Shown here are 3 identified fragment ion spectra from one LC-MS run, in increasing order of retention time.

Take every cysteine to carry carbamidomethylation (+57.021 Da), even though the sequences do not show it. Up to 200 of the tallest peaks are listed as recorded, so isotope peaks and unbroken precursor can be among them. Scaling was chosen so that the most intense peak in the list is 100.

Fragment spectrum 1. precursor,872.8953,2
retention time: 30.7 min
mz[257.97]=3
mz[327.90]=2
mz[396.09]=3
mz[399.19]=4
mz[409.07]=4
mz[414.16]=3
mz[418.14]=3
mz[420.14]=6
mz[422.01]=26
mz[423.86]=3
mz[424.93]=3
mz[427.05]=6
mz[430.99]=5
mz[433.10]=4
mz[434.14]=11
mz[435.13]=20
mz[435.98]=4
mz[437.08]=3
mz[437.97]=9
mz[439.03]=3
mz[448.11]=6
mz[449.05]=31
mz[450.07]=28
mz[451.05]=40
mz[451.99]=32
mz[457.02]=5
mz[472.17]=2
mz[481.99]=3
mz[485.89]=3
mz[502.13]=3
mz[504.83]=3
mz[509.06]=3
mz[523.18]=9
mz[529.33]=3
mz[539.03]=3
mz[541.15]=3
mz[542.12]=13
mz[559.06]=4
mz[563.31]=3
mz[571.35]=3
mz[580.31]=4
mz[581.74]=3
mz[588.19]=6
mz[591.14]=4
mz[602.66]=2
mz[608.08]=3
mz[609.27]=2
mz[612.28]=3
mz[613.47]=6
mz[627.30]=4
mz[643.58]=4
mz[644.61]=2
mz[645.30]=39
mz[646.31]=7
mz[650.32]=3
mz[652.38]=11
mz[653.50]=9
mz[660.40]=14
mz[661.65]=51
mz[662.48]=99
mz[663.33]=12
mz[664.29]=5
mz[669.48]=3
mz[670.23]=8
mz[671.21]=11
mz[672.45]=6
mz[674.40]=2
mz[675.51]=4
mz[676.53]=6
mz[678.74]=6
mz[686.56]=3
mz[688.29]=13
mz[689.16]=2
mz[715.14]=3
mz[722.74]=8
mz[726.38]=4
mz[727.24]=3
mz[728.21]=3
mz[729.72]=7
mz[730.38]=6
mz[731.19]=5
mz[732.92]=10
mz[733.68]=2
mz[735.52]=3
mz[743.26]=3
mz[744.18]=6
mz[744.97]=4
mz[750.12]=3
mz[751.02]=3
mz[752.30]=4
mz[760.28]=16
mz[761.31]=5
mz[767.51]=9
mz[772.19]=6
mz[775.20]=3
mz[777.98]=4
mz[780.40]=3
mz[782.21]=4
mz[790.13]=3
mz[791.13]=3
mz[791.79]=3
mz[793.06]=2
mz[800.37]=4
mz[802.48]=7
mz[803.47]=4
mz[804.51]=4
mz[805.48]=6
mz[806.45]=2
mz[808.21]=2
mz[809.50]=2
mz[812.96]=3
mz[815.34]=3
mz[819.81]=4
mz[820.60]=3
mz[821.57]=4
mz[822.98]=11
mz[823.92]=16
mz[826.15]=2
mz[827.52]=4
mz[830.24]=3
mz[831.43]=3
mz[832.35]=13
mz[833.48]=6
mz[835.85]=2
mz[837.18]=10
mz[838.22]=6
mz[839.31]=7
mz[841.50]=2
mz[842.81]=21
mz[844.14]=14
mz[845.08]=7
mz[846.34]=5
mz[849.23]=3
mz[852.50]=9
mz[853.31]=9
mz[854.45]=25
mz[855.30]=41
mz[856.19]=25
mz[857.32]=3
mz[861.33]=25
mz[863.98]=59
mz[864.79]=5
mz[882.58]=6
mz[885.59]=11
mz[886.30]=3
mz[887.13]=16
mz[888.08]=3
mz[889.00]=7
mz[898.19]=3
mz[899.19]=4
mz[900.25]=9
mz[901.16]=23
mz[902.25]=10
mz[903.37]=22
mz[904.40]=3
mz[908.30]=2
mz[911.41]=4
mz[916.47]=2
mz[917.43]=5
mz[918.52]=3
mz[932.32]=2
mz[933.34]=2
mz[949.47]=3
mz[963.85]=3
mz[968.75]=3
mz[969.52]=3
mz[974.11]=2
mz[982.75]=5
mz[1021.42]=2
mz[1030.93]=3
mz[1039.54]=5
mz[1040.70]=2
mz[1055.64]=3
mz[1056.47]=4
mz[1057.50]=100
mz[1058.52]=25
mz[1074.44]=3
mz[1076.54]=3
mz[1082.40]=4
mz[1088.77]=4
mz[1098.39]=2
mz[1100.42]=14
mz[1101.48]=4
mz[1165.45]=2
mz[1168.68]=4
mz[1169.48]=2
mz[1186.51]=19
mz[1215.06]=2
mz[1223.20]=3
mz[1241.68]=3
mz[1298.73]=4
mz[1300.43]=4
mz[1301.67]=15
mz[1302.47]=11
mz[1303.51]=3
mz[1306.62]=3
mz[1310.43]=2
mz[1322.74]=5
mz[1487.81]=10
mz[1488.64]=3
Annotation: 420.14 [y4], 645.30 [y6 +PQ], 760.28 [y7 +D], 861.33 [y8 +T], 1057.50 [y10 +PV], 1186.51 [y11 +E], 1301.67 [y12 +D], 688.29 [b6], 1100.42 [b10], 627.30 [y6-H2O], 743.26 [y7-NH3], 541.15 [b5-H2O], 542.12 [b5-NH3], 670.23 [b6-H2O], 671.21 [b6-NH3], 1082.40 [b10-H2O], 863.98 [p-H2O++], 646.31 [y6 13C], 689.16 [b6 13C], 761.31 [y7 13C], 1058.52 [y10 13C], 1101.48 [b10 13C], 1302.47 [y12 13C]
Ranked matches: {"QESVDEPVTDPQSGEK": "99%"}
Precursor mass error: -2.2 ppm
Explained intensity: 25%

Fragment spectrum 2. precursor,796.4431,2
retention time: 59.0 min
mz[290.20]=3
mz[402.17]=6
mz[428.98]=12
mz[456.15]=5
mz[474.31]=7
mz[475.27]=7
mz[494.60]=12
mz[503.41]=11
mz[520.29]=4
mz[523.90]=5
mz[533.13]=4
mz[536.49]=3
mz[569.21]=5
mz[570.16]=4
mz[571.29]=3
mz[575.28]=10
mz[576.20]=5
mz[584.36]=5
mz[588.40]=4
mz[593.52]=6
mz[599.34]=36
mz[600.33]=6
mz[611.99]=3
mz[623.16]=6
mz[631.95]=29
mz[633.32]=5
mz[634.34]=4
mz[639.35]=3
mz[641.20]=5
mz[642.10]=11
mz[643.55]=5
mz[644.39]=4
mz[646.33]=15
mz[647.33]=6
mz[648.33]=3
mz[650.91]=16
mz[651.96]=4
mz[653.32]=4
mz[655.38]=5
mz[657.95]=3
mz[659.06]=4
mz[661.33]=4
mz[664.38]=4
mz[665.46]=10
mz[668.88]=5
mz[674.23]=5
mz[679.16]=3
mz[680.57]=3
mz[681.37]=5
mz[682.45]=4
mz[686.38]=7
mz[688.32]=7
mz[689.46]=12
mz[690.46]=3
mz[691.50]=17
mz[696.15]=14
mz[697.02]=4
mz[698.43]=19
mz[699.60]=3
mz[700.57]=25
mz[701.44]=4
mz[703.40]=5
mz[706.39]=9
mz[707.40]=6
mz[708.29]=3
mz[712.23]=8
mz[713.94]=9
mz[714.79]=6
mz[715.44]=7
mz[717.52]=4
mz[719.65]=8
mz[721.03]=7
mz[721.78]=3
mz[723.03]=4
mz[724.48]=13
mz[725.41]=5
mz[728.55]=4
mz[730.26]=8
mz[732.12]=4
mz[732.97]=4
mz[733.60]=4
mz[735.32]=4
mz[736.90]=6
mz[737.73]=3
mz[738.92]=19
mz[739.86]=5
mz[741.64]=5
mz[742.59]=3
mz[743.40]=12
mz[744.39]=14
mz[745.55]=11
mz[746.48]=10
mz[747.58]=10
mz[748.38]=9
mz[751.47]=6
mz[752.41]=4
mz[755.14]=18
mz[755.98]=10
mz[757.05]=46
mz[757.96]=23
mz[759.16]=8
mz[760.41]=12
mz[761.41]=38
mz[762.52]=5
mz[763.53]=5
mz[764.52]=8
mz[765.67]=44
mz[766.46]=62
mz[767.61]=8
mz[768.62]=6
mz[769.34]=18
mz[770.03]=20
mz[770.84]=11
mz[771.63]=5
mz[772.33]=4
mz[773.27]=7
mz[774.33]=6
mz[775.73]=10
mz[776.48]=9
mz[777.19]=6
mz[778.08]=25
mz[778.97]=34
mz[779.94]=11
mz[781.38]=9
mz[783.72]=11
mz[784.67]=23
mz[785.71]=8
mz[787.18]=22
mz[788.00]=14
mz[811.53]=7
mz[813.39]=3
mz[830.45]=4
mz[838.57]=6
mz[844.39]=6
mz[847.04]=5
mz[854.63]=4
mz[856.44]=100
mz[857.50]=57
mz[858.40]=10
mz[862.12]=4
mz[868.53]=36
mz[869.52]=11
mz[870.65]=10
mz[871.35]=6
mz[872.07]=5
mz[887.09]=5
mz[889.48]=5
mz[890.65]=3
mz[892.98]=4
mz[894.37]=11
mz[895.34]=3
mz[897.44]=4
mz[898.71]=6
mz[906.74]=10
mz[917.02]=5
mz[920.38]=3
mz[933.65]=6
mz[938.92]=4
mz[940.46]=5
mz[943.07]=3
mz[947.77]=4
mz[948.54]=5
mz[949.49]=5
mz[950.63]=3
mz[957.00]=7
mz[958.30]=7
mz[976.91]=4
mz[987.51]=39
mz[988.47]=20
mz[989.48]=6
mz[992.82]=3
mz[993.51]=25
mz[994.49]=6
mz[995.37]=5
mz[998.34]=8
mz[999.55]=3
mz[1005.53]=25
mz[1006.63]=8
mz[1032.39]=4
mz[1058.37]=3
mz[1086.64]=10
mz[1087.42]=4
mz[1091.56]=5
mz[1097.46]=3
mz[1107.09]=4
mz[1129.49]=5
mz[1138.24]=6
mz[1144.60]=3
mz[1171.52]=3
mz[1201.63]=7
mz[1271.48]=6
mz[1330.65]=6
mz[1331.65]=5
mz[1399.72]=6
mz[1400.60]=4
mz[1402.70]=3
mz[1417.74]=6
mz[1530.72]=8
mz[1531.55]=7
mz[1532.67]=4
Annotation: 290.20 [y2 +DR], 599.34 [y5 +PLV], 698.43 [y6 +V], 811.53 [y7 +L], 868.53 [y8 +G], 1005.53 [y9 +H], 503.41 [y9++], 631.95 [y12++ +SGI], 689.46 [y13++ +D], 724.48 [b7], 781.38 [b8 +G], 894.37 [b9 +L], 993.51 [b10 +V], 1417.74 [b14], 681.37 [y6-NH3], 456.15 [b5-H2O], 706.39 [b7-H2O], 1399.72 [b14-H2O], 600.33 [y5 13C], 699.60 [y6 13C], 725.41 [b7 13C], 869.52 [y8 13C], 895.34 [b9 13C], 994.49 [b10 13C], 1006.63 [y9 13C], 1400.60 [b14-H2O 13C]
Ranked matches: {"TLDSGIHGLVPLVDR": "99%"}
Precursor mass error: -0.8 ppm
Explained intensity: 17%

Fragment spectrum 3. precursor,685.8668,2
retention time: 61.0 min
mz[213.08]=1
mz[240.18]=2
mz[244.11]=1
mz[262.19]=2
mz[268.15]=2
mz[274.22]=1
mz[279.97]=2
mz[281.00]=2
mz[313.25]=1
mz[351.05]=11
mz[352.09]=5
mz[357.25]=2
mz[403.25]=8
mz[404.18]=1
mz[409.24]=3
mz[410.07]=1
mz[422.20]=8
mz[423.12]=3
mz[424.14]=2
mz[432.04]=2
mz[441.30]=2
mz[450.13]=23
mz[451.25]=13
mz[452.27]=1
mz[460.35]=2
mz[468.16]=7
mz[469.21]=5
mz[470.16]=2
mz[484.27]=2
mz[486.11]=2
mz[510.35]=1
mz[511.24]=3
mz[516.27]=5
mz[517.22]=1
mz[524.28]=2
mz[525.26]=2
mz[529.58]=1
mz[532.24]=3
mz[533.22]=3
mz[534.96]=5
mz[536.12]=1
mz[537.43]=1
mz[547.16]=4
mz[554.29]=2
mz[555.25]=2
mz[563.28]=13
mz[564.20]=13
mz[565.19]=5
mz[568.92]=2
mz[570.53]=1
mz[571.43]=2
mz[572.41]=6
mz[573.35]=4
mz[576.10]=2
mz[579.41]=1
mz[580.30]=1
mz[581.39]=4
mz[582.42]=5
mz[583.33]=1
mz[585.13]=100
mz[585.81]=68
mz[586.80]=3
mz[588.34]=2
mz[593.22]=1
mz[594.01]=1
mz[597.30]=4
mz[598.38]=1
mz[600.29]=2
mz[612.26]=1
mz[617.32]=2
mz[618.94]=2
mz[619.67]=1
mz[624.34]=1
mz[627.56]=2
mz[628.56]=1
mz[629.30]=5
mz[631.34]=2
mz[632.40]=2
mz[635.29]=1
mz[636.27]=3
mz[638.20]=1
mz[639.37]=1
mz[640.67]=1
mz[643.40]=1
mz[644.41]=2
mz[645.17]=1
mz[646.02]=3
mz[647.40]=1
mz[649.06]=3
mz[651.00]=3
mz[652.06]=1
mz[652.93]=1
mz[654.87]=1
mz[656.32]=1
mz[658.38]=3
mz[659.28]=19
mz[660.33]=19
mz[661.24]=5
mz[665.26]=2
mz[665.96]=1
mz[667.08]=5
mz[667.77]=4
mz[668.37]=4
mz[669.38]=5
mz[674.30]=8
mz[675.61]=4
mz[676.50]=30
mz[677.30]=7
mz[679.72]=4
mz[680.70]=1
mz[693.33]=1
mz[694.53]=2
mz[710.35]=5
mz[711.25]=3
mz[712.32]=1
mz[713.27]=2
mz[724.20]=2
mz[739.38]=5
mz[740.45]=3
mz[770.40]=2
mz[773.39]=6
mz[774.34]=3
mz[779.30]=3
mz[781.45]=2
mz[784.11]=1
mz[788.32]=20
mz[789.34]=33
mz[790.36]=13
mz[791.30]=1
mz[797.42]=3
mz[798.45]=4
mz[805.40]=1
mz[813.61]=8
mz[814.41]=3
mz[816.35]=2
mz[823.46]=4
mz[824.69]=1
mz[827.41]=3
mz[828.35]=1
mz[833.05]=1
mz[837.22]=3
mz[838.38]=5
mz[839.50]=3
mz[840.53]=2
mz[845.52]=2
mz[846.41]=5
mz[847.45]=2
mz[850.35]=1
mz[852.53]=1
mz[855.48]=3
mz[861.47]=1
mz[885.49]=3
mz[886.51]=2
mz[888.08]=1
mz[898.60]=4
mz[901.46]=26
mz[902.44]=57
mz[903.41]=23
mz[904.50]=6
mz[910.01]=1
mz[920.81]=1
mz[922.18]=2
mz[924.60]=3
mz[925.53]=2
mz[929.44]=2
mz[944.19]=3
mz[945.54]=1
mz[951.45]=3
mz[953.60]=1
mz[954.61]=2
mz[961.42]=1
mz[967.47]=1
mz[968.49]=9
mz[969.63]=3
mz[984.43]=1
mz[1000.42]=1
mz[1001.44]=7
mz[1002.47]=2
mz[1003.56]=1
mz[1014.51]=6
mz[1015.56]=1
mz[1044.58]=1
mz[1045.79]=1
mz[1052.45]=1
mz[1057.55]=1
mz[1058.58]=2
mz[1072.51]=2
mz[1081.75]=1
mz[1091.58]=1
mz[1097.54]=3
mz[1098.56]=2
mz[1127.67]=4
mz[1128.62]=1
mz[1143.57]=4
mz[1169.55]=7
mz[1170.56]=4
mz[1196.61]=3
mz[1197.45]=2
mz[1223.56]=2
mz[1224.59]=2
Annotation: 403.25 [y3 +EVR], 516.27 [y4 +L], 629.30 [y5 +L], 885.49 [y7 +QQ], 1014.51 [y8 +E], 1127.67 [y9 +L], 855.48 [b7], 968.49 [b8 +L], 1097.54 [b9 +E], 1196.61 [b10 +V], 468.16 [b4-H2O], 597.30 [b5-NH3], 838.38 [b7-NH3], 951.45 [b8-NH3], 404.18 [y3 13C], 517.22 [y4 13C], 598.38 [b5-NH3 13C], 839.50 [b7-NH3 13C], 886.51 [y7 13C], 969.63 [b8 13C], 1015.56 [y8 13C], 1098.56 [b9 13C], 1128.62 [y9 13C], 1197.45 [b10 13C]
Ranked matches: {"DQLEQQLLEVR": "90%"}
Precursor mass error: -0.8 ppm
Explained intensity: 9%

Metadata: Only two runs are present: one labelled as a control and one labelled 'PDSSalt', probably a salt treatment or a different sample type. The proteins underwent trypsin digestion. Which fragmentation method? CID. Fragment masses are of low resolution, good to about 0.5 m/z.